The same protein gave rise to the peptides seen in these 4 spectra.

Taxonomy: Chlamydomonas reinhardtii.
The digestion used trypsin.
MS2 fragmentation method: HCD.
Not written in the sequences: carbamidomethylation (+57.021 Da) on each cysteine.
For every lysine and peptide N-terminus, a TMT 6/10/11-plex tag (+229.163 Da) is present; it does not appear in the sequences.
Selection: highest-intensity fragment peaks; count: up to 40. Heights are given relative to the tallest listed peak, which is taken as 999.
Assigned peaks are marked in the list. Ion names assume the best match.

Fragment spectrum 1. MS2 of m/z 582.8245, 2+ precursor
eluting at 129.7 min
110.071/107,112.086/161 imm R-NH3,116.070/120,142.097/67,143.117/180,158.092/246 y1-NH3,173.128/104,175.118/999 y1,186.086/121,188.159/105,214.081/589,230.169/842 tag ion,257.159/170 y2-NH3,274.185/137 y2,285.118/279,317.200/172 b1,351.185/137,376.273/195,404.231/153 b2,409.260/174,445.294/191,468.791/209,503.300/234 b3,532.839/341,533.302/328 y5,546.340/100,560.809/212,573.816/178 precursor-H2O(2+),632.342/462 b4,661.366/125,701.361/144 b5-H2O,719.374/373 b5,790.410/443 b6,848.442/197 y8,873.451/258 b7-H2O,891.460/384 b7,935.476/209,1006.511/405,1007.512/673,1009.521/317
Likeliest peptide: SSVESATVR (very strong, 99%)

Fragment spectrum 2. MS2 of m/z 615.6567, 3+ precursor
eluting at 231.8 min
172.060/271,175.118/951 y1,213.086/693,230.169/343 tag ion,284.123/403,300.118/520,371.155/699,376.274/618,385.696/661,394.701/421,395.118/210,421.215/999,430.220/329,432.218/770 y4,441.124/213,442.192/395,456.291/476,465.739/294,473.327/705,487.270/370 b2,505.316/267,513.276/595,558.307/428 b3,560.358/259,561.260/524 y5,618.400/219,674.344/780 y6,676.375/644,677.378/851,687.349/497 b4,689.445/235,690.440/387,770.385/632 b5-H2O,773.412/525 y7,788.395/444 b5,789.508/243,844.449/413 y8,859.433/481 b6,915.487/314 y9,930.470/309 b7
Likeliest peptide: EQAETAAAAVIEGAER (very strong, 99%)

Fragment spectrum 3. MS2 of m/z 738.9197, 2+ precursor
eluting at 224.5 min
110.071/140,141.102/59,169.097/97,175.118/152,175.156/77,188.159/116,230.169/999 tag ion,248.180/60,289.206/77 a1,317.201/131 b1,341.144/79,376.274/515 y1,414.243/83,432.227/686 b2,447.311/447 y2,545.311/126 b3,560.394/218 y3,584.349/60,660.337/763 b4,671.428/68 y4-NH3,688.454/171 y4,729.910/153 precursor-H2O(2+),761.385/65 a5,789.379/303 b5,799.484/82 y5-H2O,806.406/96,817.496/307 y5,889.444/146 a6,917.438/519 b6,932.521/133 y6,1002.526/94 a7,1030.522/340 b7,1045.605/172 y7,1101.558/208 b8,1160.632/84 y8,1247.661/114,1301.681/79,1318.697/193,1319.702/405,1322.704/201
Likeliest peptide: SDLDEQLAK (very strong, 99%)

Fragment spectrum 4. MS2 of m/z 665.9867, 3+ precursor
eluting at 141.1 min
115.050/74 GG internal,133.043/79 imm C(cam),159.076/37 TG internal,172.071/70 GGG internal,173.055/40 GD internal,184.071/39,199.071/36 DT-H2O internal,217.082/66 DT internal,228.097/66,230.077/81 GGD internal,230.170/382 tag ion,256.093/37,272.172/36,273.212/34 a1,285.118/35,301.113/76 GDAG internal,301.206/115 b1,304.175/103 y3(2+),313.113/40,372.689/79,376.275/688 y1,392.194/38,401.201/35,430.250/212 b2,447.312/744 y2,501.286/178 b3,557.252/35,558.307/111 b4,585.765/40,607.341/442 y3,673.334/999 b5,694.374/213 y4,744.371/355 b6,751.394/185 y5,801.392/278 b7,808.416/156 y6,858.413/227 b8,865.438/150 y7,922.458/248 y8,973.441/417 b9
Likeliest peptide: AEAGDAGGDTGGGGSCAK (very strong, 99%)

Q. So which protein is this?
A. Uncharacterized protein (CHLRE_11g467580v5, A0A2K3D7D0).